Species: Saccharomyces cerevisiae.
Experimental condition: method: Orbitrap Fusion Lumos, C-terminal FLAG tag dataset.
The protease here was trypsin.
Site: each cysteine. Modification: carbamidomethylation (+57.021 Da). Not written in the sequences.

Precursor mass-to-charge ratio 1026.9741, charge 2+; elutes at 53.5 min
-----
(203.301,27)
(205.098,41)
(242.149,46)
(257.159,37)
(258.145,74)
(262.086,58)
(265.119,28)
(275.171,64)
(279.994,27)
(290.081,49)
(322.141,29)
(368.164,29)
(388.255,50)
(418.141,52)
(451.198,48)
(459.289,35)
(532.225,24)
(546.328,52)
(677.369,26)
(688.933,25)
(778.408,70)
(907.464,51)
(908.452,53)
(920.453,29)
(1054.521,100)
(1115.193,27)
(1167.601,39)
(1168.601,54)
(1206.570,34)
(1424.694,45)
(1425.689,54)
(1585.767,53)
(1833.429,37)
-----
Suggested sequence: FGYTCEQLFETMSALQK
Est. probability: 0.99
Chemical formula: C91H137N21O29S2
Precursor mass error: +0.2 ppm
From protein: Serine palmitoyltransferase 1 (LCB1, P25045)
Position in protein: 458-474
Observed mass: 2051.934 Da
Ions assigned: 1054.521 -> y_9; 258.145 -> y_2-NH3; 778.408 -> y_7; 275.171 -> y_2; 262.086 -> internal TC; 1425.689 -> y_12 isotope; 1168.601 -> y_10 isotope; 546.328 -> y_5; 418.141 -> internal CEQ; 907.464 -> y_8; 388.255 -> y_3; 290.081 -> internal CE; 451.198 -> b_4-H2O; 242.149 -> internal QL; 1424.694 -> y_12; 205.098 -> b_2; 1167.601 -> y_10; 257.159 -> y_2-H2O; 459.289 -> y_4; 368.164 -> b_3; 322.141 -> internal GYT; 265.119 -> internal YT; 677.369 -> y_6